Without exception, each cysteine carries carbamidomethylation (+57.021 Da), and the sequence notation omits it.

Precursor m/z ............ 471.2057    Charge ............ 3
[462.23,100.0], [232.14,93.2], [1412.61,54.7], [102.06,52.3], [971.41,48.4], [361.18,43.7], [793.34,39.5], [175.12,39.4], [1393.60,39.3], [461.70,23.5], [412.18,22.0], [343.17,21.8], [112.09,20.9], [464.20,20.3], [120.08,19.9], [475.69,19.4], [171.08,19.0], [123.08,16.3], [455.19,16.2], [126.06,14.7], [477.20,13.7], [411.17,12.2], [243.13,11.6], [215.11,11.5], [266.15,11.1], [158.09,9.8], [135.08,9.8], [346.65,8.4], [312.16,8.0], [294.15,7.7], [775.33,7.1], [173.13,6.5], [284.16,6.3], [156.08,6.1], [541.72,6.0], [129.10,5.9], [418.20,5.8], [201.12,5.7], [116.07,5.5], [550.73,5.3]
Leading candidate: TSSM(ox)LEVDDEGGR
Probability: 0.85
Next best: TSSM(ox)LEVDDGEGR 0.05
These differ by one swap of neighbours.
Error: +1.4 ppm; Share of listed intensity explained: 30%; Bonds covered: 3 of 12; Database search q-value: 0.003; Species: Homo sapiens; Order taken from the database: T1-D9, E10-G11
Interpreted peaks (best match):
mz,ion
102.06,E immonium
112.09,R-17 immonium
158.09,y1-17
171.08,b2-18
175.12,y1
215.11,y2-17
232.14,y2
418.20,y4
477.20,SM(ox)LE internal

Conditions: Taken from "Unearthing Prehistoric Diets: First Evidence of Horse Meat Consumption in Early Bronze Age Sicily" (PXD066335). Sampled organism(s): Homo sapiens. Sample conditions: material: pottery residue (ceramic sherd powder); setting: archaeological site, Early Bronze Age ritual enclosure; time: Early Bronze Age (third millennium BCE); extract: sequential acidic and alkaline SDS extraction, pooled. Digest: trypsin. Instrument | Q Exactive Plus. The peak lists were processed by MaxQuant, which moves fragments of known charge to their 1+ m/z.